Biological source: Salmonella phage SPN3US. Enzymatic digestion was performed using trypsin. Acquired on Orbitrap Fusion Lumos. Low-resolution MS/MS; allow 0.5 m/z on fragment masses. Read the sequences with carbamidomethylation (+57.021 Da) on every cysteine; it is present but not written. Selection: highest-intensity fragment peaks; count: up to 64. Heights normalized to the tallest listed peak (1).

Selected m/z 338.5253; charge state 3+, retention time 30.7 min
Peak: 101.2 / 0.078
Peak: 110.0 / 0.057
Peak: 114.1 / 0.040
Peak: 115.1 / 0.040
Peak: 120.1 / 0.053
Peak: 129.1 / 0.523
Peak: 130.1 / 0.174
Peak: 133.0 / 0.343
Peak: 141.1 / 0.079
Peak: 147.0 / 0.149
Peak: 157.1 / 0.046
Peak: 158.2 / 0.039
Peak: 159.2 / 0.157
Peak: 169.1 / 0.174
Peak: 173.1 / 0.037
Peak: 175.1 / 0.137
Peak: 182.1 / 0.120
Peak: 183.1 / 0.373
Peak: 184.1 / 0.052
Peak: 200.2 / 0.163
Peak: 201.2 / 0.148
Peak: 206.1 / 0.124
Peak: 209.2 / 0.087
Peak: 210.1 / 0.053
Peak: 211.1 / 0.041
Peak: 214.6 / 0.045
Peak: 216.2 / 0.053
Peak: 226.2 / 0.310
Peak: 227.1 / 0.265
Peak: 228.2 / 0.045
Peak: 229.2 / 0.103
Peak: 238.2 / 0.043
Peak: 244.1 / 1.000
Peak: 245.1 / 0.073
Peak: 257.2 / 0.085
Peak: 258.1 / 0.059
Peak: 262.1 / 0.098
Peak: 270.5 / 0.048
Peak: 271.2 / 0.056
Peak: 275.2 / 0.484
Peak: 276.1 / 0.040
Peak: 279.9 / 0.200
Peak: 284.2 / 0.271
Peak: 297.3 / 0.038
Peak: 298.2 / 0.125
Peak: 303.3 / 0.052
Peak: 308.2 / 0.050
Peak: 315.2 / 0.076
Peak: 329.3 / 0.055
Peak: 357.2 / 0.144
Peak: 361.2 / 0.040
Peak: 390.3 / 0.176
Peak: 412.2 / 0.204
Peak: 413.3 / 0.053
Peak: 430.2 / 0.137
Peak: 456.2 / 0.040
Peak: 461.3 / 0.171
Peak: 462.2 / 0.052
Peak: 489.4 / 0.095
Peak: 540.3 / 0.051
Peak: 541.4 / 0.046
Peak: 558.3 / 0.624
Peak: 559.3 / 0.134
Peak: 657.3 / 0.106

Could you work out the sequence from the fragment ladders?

The precursor, m/z 338.5253 with charge state 3+, has neutral mass 1012.554 Da.

We read the y series from the C-terminus, starting from water plus a proton (19.018):
y1 147.0: +128.0 = K/Q
y2 275.2: +128.2 = K/Q
y3 390.3: +115.1 = D
y4 461.3: +71.0 = A
y5 558.3: +97.0 = P
y6 657.3: +99.0 = V
MH+ - last y ion: 356.3 = an open gap

b series read N-terminus first; origin at a proton (1.007):
b2 229.2: +228.2 = a gap (could be D + L/I, or E + V, or M + P, or N + N, in either order)
b3 357.2: +128.0 = K/Q
b4 456.2: +99.0 = V

What the steps support is {228.2}(K/Q)VPAD(K/Q)(K/Q); they leave the rest open.

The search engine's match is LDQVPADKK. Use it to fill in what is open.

228.2 Da is LD, whose residues add up to 228.111.
Peptide mass: 1012.555 Da (calculated).

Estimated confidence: 99%
Annotated peaks:
- y1-H2O, 129.1
- y1, 147.0
- b2, 229.2
- y2-H2O, 257.2
- y2, 275.2
- y5(2+), 279.9
- b3, 357.2
- y3, 390.3
- b4, 456.2
- y4, 461.3
- y4 13C, 462.2
- y5, 558.3
- y5 13C, 559.3
- y6, 657.3